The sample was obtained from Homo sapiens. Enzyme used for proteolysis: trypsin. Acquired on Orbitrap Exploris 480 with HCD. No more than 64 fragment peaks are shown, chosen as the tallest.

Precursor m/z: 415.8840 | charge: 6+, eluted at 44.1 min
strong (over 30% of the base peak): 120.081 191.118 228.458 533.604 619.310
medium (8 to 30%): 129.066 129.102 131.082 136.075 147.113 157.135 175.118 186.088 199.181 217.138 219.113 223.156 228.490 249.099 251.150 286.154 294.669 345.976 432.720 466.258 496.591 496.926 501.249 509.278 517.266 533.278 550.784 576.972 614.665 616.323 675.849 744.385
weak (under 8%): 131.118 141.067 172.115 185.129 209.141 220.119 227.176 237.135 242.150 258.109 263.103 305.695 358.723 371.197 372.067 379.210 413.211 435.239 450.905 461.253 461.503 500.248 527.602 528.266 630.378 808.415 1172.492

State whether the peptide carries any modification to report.
No, none.

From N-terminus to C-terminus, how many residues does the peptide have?
A total of 22 residues.

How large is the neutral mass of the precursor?
2489.260 Da; that is (m/z − 1.00728) times 6.

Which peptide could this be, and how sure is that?
AFGQSSALLQHLHVHSGERPYR
Probability correct: 99%

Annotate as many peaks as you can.
175.118 = y1+, 435.239 = y3+, 432.720 = y7++, 501.249 = y8++, 550.784 = y9++, 619.310 = y10++, 413.211 = y10+++, 675.849 = y11++, 450.905 = y11+++, 744.385 = y12++, 496.591 = y12+++, 808.415 = y13++, 576.972 = y14+++, 614.665 = y15+++, 219.113 = b2+, 191.118 = a2+, 157.135 = int AL-CO, 185.129 = int AL, 186.088 = int GQ, 199.181 = int LL-CO, 209.141 = int HV-CO, 223.156 = int HL-CO, 227.176 = int LL, 237.135 = int HV, 242.150 = int LQ, 251.150 = int HL, 379.210 = int LQH, 120.081 = imm(F), 136.075 = imm(Y), 496.926 = y12+++ 13C

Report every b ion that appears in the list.
b2.

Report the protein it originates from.
Zinc finger protein 358 (ZNF358, Q9NW07), residues 355 to 376.

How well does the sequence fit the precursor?
We calculate m/z 415.8852, so the error is -2.9 ppm.

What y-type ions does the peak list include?
y1, y3, y7, y8, y9, y10, y11, y12, y13, y14 and y15.